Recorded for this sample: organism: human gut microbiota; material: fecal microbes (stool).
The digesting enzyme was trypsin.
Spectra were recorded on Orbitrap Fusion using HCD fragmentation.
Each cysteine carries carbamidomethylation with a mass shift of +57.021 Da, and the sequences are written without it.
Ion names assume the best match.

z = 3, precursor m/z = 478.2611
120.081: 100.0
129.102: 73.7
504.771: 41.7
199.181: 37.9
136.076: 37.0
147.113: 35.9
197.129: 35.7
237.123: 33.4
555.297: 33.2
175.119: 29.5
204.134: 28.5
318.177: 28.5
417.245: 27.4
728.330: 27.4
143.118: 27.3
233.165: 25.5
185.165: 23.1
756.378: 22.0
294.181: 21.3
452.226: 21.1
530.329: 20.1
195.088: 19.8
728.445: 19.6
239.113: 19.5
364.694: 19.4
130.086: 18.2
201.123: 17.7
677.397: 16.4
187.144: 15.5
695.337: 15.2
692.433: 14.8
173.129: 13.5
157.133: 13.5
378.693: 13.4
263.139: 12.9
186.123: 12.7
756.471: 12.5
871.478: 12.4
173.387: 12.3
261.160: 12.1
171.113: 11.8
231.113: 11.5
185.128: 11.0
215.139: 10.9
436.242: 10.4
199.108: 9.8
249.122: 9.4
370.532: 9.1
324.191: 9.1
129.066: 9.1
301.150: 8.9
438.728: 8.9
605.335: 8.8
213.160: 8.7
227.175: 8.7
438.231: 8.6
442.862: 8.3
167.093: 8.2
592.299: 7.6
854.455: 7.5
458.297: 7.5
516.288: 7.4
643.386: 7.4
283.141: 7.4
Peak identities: 147.113 [y1] | 204.134 [y2] | 318.177 [y3] | 417.245 [y4] | 530.329 [y5] | 677.397 [y6] | 871.478 [y8] | 436.242 [y8^2+] | 504.771 [y9^2+] | 555.297 [y10^2+] | 370.532 [y10^3+] | 324.191 [b3] | 756.378 [b7] | 378.693 [b7^2+] | 452.226 [b8^2+] | 129.102 [y1-H2O] | 130.086 [y1-NH3] | 186.123 [y2-H2O] | 301.150 [y3-NH3] | 854.455 [y8-NH3] | 197.129 [a2] | 120.081 [imm F]
Proposed sequence: [-17.0265]-QLVTHGHFLVNGK
Posterior probability: 99%
Mods: cyclisation to pyroglutamate on the N-terminus | Chemical formula: C66H101N19O17 | Theoretical neutral mass: 1431.7623 Da | Precursor mass error: -0.6 ppm | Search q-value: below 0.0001 | Order not fixed by the main ion series: Q1-V3, G6-H7